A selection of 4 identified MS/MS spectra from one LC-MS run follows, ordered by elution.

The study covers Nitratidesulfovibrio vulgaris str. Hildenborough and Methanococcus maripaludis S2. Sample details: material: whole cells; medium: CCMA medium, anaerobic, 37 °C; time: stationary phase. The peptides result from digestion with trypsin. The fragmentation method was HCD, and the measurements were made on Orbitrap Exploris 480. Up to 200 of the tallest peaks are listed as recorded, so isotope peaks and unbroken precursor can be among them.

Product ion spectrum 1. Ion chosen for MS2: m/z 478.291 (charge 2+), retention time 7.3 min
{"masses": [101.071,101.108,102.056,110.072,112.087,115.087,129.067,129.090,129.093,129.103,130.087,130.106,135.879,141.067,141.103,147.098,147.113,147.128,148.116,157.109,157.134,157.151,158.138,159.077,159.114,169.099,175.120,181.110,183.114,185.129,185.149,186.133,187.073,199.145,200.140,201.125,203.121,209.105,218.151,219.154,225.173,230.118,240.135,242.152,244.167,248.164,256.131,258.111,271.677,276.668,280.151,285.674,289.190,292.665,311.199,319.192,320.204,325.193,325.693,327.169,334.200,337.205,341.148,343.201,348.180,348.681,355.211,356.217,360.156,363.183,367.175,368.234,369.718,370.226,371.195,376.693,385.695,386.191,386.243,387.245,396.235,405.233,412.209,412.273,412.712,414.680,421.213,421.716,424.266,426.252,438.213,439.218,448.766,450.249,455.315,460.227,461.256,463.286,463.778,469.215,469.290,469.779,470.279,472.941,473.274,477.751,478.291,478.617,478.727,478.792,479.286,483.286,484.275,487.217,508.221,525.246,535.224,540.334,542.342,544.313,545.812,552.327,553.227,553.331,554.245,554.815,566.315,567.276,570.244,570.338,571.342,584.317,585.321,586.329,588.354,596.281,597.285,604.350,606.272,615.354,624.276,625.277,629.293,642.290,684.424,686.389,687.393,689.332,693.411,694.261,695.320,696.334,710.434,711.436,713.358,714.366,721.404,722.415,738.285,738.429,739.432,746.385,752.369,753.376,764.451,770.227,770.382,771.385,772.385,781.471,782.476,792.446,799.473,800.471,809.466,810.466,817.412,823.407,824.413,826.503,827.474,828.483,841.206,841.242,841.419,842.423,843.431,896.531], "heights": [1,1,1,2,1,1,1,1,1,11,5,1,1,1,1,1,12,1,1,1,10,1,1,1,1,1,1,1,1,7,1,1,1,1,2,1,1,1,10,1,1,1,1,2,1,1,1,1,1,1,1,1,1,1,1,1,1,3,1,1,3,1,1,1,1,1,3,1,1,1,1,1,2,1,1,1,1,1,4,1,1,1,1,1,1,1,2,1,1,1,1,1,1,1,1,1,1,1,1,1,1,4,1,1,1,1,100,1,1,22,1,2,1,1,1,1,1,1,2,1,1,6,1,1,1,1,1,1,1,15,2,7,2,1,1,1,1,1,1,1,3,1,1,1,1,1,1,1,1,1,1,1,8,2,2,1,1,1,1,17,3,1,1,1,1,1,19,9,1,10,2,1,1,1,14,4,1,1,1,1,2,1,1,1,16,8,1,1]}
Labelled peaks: 147.11 is y1 | 218.15 is y2 | 289.19 is y3 | 386.24 is y4 | 473.27 is y5 | 544.31 is y6 | 615.35 is y7 | 686.39 is y8 | 799.47 is y9 | 412.27 is b4 | 570.34 is b6 | 285.67 is b6^2 | 334.20 is b7^2 | 738.43 is b8 | 369.72 is b8^2 | 809.47 is b9 | 405.23 is b9^2 | 129.10 is y1-18 | 130.09 is y1-17 | 200.14 is y2-18 | 201.13 is y2-17 | 368.23 is y4-18 | 552.33 is b6-18 | 276.67 is b6-18^2 | 325.19 is b7-18^2 | 721.40 is b8-17 | 792.45 is b9-17 | 396.24 is b9-18^2 | 542.34 is a6 | 710.43 is a8 | 781.47 is a9 | 469.29 is precursor-18^2 | 469.78 is precursor-17^2 | 478.29 is precursor^2 | 141.07 is internal-AS-18 | 141.10 is internal-PA-28 | 157.13 is internal-LA-28 | 159.08 is internal-AS | 169.10 is internal-PA | 185.13 is internal-LA | 240.14 is internal-PAA | 256.13 is internal-ASP | 327.17 is internal-AASP | 101.11 is imm(K) | 112.09 is imm(R-17) | 130.11 is y1-18 isotope | 148.12 is y1 isotope | 158.14 is internal-LA-28 isotope | 186.13 is internal-LA isotope | 219.15 is y2 isotope | 325.69 is b7-18^2 isotope | 387.25 is y4 isotope | 470.28 is precursor-17^2 isotope | 478.79 is precursor^2 isotope | 553.33 is b6-18 isotope | 571.34 is b6 isotope | 687.39 is y8 isotope | 711.44 is a8 isotope | 739.43 is b8 isotope | 782.48 is a9 isotope | 800.47 is y9 isotope | 810.47 is b9 isotope
Top candidate: RLAAASPAAK
Estimated confidence: confident

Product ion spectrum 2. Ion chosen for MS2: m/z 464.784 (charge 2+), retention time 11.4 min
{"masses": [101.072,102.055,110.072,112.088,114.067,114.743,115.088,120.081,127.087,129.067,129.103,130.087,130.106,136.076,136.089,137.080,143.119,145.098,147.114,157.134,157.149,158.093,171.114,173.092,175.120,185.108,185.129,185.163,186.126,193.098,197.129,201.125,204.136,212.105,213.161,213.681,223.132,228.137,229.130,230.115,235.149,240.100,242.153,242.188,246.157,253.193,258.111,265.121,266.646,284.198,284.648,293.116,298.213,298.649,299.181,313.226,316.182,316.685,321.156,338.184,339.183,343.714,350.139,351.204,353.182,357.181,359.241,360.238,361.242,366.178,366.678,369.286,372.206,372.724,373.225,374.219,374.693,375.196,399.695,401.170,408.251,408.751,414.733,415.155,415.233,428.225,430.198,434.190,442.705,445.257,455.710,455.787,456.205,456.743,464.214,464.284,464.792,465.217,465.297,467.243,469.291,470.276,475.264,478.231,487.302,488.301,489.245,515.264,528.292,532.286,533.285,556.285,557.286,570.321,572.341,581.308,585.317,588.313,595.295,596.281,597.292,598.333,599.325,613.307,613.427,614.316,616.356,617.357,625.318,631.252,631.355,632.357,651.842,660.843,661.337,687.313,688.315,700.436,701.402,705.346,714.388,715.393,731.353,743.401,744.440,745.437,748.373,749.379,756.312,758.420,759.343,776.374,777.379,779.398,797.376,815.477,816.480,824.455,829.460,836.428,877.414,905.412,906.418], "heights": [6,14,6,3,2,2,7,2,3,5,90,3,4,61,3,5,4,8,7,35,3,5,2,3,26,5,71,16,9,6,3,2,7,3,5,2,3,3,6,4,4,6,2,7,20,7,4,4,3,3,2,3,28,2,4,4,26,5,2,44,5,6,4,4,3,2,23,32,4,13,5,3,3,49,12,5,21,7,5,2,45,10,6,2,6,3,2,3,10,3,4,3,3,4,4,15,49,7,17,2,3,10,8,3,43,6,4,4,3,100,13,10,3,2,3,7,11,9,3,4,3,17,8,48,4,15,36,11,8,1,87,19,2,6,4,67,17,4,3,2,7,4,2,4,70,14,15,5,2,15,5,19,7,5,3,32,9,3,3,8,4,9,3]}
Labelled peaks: 175.12 is y1 | 360.24 is y3 | 475.26 is y4 | 532.29 is y5 | 266.65 is y5^2 | 631.36 is y6 | 316.18 is y6^2 | 744.44 is y7 | 372.72 is y7^2 | 815.48 is y8 | 185.13 is b2 | 298.21 is b3 | 158.09 is y1-17 | 229.13 is y4-18^2 | 515.26 is y5-17 | 157.13 is a2 | 284.20 is internal-ALV | 112.09 is imm(R-17) | 316.69 is y6^2 isotope | 361.24 is y3 isotope | 373.23 is y7^2 isotope | 533.29 is y5 isotope | 632.36 is y6 isotope | 745.44 is y7 isotope | 816.48 is y8 isotope
Top candidate: IALVGDKGR
Estimated confidence: confident
Another precursor seems to contribute: AAREQGYEQIAR, charge 3, m/z 464.57; its peaks: 246.16 is y2 | 359.24 is y3 | 428.23 is b4 | 487.30 is y4 | 556.29 is b5 | 613.31 is b6 | 776.37 is b7 | 836.43 is y7 | 905.41 is b8

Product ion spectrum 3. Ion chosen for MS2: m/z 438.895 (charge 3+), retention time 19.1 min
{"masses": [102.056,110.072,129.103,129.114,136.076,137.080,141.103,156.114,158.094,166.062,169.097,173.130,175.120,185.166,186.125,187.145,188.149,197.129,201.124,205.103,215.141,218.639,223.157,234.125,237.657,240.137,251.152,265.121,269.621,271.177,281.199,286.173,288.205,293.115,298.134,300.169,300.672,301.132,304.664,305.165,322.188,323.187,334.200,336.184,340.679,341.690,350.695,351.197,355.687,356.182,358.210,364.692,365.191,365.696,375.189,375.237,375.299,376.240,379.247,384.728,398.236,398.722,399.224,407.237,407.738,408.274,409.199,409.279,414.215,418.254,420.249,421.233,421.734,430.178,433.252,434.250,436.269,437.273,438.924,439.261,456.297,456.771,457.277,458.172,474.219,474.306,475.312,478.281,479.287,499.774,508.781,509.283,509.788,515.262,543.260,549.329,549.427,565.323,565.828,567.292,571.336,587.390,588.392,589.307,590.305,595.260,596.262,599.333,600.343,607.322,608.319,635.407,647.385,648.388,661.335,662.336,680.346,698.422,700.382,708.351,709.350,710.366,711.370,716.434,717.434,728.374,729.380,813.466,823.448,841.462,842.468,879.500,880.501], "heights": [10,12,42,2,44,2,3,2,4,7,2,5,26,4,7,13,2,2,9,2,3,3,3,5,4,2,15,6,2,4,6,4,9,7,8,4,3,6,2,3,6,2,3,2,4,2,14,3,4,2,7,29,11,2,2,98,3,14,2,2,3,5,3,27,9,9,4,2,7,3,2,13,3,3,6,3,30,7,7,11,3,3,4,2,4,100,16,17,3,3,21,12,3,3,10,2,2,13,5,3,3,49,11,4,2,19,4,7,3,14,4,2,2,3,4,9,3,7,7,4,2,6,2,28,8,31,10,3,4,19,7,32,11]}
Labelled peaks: 175.12 is y1 | 322.19 is y2 | 478.28 is y4 | 607.32 is y5 | 409.20 is b3 | 205.10 is b3^2 | 269.62 is b4^2 | 595.26 is b5 | 298.13 is b5^2 | 708.35 is b6 | 158.09 is y1-17 | 305.17 is y2-17 | 589.31 is y5-18 | 129.11 is a1 | 680.35 is a6 | 102.06 is imm(E) | 110.07 is imm(H) | 479.29 is y4 isotope | 590.31 is y5-18 isotope | 596.26 is b5 isotope | 709.35 is b6 isotope
Top candidate: RHDEGLEGVFR
Estimated confidence: probable
Another precursor seems to contribute: GKIHYEIVSIR, charge 3, m/z 438.93; its peaks: 186.13 is b2 | 288.21 is y2 | 375.24 is y3 | 436.27 is b4 | 474.31 is y4 | 587.39 is y5 | 599.33 is b5 | 716.43 is y6 | 728.37 is b6 | 841.46 is b7 | 879.50 is y7

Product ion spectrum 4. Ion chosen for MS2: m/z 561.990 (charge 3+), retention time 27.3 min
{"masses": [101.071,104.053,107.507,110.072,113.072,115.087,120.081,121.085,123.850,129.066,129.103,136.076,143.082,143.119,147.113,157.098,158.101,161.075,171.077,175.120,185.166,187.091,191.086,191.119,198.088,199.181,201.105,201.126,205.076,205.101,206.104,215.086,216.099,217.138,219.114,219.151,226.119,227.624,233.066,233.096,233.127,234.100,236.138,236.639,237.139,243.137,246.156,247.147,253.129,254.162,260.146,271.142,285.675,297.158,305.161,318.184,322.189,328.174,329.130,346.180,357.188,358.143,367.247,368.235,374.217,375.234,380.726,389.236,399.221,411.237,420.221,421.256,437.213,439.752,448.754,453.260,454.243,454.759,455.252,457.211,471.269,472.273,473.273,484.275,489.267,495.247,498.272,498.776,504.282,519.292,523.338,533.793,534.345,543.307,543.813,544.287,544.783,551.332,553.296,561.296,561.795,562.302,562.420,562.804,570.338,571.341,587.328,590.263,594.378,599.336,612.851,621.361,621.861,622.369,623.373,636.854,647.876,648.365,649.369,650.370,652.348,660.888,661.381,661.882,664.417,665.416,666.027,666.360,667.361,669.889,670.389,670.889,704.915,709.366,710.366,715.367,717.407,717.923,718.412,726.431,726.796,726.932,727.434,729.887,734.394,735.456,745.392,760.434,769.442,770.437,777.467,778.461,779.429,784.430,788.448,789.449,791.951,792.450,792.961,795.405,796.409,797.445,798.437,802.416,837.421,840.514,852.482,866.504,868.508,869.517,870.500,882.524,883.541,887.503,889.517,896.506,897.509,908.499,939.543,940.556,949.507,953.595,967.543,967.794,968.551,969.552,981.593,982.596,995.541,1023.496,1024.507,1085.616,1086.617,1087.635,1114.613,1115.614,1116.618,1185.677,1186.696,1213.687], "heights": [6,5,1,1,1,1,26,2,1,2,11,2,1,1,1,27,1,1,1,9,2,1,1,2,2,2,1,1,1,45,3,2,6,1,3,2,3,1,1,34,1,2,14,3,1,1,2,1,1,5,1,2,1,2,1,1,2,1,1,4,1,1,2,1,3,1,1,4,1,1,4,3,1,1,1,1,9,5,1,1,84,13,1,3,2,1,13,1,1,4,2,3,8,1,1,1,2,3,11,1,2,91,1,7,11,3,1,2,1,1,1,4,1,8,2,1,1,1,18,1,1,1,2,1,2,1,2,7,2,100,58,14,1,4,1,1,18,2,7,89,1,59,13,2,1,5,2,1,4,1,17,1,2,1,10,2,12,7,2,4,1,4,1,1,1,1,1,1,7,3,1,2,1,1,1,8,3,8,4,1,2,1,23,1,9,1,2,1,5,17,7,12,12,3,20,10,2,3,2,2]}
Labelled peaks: 175.12 is y1 | 246.16 is y2 | 374.22 is y3 | 471.27 is y4 | 236.14 is y4^2 | 570.34 is y5 | 285.68 is y5^2 | 717.41 is y6 | 788.45 is y7 | 1085.62 is y10 | 543.31 is y10^2 | 621.36 is y11^2 | 669.89 is y12^2 | 726.43 is y13^2 | 791.95 is y14^2 | 233.10 is b2 | 346.18 is b3 | 599.34 is b5 | 399.22 is b7^2 | 896.51 is b8 | 448.75 is b8^2 | 967.54 is b9 | 484.28 is b9^2 | 1114.61 is b10 | 1213.69 is b11 | 357.19 is y3-17 | 453.26 is y4-18 | 454.24 is y4-17 | 227.62 is y4-17^2 | 612.85 is y11-17^2 | 660.89 is y12-18^2 | 661.38 is y12-17^2 | 717.92 is y13-17^2 | 215.09 is b2-18 | 328.17 is b3-18 | 779.43 is b7-18 | 439.75 is b8-18^2 | 205.10 is a2 | 318.18 is a3 | 571.34 is a5 | 868.51 is a8 | 939.54 is a9 | 1086.62 is a10 | 191.12 is internal-AF-28 | 201.13 is internal-TV | 219.11 is internal-AF | 219.15 is internal-FV-28 | 226.12 is internal-PQ | 247.15 is internal-FV | 254.16 is internal-PR | 297.16 is internal-PQA | 367.25 is internal-LPR | 551.33 is internal-PRPTV | 622.37 is internal-PRPTVA | 101.07 is imm(Q) | 104.05 is imm(M) | 120.08 is imm(F) | 121.09 is imm(F) isotope | 206.10 is a2 isotope | 234.10 is b2 isotope | 236.64 is y4^2 isotope | 237.14 is y4^2 2nd isotope | 472.27 is y4 isotope | 473.27 is y4 2nd isotope | 543.81 is y10^2 isotope | 621.86 is y11^2 isotope | 623.37 is internal-PRPTVA isotope | 661.88 is y12-17^2 isotope | 670.39 is y12^2 isotope | 670.89 is y12^2 2nd isotope | 718.41 is y6 isotope | 726.93 is y13^2 isotope | 727.43 is y13^2 2nd isotope | 789.45 is y7 isotope | 792.45 is y14^2 isotope | 869.52 is a8 isotope | 897.51 is b8 isotope | 968.55 is b9 isotope | 969.55 is b9 2nd isotope | 1115.61 is b10 isotope | 1116.62 is b10 2nd isotope
Top candidate: TMLPRPTVAFVPQAR
Estimated confidence: confident
Another precursor seems to contribute: VIKDFMIQGGGYTVR, charge 3, m/z 561.97; its peaks: 375.23 is y3 | 652.35 is y6 | 709.37 is y7 | 734.39 is b6 | 837.42 is y8